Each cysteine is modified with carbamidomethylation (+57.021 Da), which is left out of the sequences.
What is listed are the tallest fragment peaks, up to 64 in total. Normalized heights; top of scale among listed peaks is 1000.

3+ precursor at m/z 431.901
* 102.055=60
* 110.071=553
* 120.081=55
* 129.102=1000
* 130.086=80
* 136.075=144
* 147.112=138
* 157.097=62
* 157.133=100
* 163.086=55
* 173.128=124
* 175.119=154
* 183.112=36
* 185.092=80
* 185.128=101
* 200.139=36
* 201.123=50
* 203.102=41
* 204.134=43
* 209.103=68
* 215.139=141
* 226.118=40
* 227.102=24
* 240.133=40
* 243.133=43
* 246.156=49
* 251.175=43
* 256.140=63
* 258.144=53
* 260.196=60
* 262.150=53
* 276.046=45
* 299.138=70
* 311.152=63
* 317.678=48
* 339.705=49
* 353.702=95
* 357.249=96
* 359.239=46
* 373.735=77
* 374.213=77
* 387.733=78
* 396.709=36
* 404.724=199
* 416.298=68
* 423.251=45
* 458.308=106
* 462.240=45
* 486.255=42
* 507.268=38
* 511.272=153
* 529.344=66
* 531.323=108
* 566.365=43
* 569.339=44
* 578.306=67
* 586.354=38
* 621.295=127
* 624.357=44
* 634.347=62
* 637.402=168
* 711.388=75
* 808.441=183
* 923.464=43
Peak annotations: 102.06 is imm E; 110.07 is imm H; 175.12 is y1; 215.14 is a2; 243.13 is b2; 246.16 is y2; 256.14 is y4 2+; 374.21 is y3; 404.72 is y7 2+; 462.24 is y8 2+; 486.26 is b4; 511.27 is y4; 624.36 is y5; 711.39 is y6; 808.44 is y7; 923.46 is y8
Sequence: LEKDPSIHQAR 0.99
Elemental formula: C55H92N18O18
Calculated mass: 1292.6837 Da
Bond coverage: 9 of 10
Observed mass: 1292.681 Da
Termini: one end was not made by the enzyme
Stretches of unproven order: L1-E2

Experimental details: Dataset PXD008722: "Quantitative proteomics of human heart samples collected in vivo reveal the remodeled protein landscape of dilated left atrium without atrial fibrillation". The biological material was derived from Homo sapiens. Conditions of this sample: material: right atrium biopsy; clinical group: mitral valve regurgitation; fraction: 3. The enzyme used for digestion was trypsin. Measured on Q Exactive (HCD).